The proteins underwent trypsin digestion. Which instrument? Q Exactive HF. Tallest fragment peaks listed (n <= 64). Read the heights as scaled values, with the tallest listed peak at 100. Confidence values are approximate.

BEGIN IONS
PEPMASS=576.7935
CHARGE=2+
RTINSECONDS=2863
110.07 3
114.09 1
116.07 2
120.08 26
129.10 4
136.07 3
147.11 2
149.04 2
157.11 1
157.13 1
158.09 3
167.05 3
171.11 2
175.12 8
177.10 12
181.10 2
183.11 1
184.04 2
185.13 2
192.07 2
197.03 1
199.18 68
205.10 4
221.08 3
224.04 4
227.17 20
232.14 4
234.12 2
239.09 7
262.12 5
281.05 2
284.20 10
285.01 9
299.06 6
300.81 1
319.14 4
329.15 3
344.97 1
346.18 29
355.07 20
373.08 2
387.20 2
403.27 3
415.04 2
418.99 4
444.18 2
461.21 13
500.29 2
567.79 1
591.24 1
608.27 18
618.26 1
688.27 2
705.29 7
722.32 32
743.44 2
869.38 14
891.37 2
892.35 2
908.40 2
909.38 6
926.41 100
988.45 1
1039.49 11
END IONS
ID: LLGFNFDNGR
How sure: secure
Chemical formula: C52H77N15O15 | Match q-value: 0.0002 | Measured neutral mass: 1151.572 Da | Stretches of unproven order: none
What each peak is: 120.08: imm. F | 157.11: y1-H2O | 158.09: y1-NH3 | 171.11: int LG | 175.12: y1 | 177.10: int GF-CO | 199.18: a2 | 205.10: int GF | 227.17: b2 | 232.14: y2 | 234.12: int FN-CO | 262.12: int FN | 284.20: b3 | 319.14: int GFN | 329.15: y3-NH3 | 346.18: y3 | 444.18: y4-NH3 | 461.21: y4 | 567.79: parent-H2O++ | 591.24: y5-NH3 | 608.27: y5 | 705.29: y6-NH3 | 722.32: y6 | 869.38: y7 | 908.40: y8-H2O | 909.38: y8-NH3 | 926.41: y8 | 1039.49: y9